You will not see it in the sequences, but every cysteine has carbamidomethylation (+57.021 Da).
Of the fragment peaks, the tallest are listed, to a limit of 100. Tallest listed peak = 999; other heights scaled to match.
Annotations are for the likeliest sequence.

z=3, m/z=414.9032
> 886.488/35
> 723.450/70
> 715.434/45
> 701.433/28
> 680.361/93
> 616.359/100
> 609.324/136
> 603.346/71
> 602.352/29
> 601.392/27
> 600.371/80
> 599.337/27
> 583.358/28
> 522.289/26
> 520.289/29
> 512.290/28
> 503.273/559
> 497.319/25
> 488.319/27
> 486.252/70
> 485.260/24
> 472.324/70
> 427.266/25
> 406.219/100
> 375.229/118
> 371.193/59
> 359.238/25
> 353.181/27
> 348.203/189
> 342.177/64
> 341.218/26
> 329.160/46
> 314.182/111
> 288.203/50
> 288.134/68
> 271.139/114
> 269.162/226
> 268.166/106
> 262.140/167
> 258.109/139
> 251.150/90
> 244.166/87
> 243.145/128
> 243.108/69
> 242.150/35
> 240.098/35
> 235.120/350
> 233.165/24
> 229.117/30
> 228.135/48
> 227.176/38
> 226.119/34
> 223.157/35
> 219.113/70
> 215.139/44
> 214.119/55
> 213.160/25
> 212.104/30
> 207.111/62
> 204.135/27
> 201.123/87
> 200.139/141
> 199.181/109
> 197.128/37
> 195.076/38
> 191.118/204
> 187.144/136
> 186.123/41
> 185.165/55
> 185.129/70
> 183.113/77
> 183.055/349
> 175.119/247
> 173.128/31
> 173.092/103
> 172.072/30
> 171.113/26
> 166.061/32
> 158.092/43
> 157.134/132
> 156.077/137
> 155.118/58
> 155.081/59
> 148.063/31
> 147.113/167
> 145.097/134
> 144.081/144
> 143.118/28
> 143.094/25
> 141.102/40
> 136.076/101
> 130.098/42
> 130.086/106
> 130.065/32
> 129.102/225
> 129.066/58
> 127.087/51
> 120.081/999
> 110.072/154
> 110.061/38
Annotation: -
Proposed sequence: not identified
Precursor neutral mass: 1241.688 Da

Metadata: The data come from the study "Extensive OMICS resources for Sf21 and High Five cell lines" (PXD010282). Species in the dataset: Spodoptera frugiperda and Trichoplusia ni. Conditions of this sample: strain: Sf21; material: cells; extract: tryptic peptides, high pH reversed-phase prefractionated; method: MaxQuant Andromeda peak list, HCD FTMS. Digestion enzyme: trypsin. These are deconvoluted peaks, so an ion of higher charge, the precursor included, can appear at its 1+ m/z.